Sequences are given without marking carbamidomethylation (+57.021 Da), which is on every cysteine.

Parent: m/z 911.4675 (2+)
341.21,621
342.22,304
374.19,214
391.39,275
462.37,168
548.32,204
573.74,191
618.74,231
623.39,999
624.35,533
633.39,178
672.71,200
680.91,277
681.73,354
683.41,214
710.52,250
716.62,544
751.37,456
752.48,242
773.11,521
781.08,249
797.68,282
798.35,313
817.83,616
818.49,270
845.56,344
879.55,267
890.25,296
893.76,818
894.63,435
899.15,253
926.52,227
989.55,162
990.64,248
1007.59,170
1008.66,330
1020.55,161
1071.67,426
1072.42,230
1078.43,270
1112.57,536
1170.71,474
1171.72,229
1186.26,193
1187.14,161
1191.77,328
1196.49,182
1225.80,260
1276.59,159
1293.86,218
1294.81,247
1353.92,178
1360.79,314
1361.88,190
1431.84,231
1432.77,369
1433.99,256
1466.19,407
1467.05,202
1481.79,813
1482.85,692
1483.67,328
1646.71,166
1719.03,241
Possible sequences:
1. NYLAW(kyn)YQQKPGQPPK - probable, 90%
Mods: oxidation to kynurenine on W5 | Theoretical neutral mass: 1820.9210 Da | Source protein: Immunoglobulin kappa variable 4-1 (IGKV4-1, P06312) | Location: 57-71 | Taxon: Homo sapiens | Neutral mass: 1820.920 Da
Identified fragments: 341.21 = y3, 374.19 = b3-NH3, 391.39 = b3, 462.37 = b4, 623.39 = y6, 624.35 = y6 13C, 680.91 = y11^2, 716.62 = y12^2, 751.37 = y7, 752.48 = y7 13C, 773.11 = y13^2, 798.35 = b6-NH3, 879.55 = y8, 926.52 = b7-NH3, 990.64 = y9-NH3, 1007.59 = y9, 1071.67 = b8, 1170.71 = y10, 1171.72 = y10 13C, 1360.79 = y11, 1361.88 = y11 13C, 1431.84 = y12, 1481.79 = b12, 1482.85 = b12 13C

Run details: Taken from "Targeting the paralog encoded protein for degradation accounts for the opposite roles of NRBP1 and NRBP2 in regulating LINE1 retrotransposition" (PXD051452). Species of origin: Homo sapiens. Recorded for this sample: strain: MCF-7; material: cells; extract: immunoprecipitate, in-gel trypsin digest. Digestion of the proteins employed trypsin. Fragments were measured at unit resolution, so match them within 0.5 m/z.